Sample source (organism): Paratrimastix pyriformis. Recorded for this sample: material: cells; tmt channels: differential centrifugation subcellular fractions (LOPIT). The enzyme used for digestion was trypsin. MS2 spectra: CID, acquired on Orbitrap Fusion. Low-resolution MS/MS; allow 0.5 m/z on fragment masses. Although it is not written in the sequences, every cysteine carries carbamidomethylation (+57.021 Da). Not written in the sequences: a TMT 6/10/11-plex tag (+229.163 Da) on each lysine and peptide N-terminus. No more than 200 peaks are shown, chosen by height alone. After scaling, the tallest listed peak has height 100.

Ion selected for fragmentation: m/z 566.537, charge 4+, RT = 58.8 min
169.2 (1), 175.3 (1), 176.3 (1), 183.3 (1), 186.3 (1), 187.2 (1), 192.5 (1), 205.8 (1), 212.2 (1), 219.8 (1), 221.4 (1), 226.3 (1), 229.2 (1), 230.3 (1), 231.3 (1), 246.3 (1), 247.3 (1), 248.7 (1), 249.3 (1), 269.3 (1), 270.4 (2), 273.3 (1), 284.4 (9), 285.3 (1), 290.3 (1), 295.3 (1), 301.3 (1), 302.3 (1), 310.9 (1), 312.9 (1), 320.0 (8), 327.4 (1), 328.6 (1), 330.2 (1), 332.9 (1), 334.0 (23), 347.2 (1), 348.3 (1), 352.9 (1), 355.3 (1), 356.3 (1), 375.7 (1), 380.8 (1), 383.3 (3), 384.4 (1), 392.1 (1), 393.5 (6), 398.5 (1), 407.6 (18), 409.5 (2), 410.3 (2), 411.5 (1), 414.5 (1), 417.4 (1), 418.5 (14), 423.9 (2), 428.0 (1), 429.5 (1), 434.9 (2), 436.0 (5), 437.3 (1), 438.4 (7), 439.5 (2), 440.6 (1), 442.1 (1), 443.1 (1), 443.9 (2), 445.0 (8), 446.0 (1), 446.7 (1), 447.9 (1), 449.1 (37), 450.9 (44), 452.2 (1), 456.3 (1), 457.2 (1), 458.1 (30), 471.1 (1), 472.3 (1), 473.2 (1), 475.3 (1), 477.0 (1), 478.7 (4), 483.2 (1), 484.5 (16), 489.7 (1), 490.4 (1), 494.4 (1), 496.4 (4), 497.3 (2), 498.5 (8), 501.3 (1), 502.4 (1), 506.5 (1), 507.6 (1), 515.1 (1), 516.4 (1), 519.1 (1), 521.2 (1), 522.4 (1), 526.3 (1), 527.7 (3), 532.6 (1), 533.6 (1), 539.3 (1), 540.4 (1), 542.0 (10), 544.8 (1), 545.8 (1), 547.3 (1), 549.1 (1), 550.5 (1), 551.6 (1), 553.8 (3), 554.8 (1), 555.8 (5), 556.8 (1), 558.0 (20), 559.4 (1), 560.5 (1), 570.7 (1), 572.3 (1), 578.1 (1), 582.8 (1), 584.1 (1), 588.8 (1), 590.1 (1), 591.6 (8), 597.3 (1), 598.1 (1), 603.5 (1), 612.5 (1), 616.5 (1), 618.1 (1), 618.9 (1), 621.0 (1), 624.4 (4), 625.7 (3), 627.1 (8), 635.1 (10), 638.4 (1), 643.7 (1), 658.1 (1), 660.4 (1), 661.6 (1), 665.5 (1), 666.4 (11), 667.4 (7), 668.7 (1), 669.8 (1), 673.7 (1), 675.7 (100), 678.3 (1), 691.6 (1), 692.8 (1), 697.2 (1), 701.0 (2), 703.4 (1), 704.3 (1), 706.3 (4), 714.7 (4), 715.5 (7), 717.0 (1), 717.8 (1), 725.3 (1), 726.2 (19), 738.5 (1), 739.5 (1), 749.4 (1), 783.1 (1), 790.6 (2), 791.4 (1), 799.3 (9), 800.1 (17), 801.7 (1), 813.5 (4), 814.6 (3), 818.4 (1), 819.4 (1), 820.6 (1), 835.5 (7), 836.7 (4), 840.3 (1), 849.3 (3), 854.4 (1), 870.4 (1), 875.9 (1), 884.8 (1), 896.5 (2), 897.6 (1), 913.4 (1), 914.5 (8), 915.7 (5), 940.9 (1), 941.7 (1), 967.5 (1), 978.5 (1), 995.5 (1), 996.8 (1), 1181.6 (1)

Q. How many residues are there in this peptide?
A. A total of 19 residues.

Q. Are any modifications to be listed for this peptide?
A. None to report.

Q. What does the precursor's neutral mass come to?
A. 2262.119 Da, found by subtracting 1.00728 from the m/z and multiplying the difference by 4.

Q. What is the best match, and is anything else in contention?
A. AHEVFTPAGECPNGAIHAR, probability 0.99

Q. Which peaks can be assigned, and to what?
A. y13++ 675.7, y13+++ 450.9, b6-H2O++ 449.1, b6++ 458.1, b4++ 334.0, y14++ 726.2, b5++ 407.6, y14+++ 484.5, y12+++ or y8++ 418.5, b4 666.4, b10++ 635.1, b8++ 542.0, b3++ or y5++ 284.4, y15++ 799.3, y9++ 498.5, y11++ 591.6, b6 914.5, y12++ 627.1, b2 438.4, y8 835.5, b5 813.5, y6 624.4, y4 496.4, y3 383.3, y10-H2O++ 553.8, y15-H2O++ 790.6, b2 M+1 439.5, y3 M+1 384.4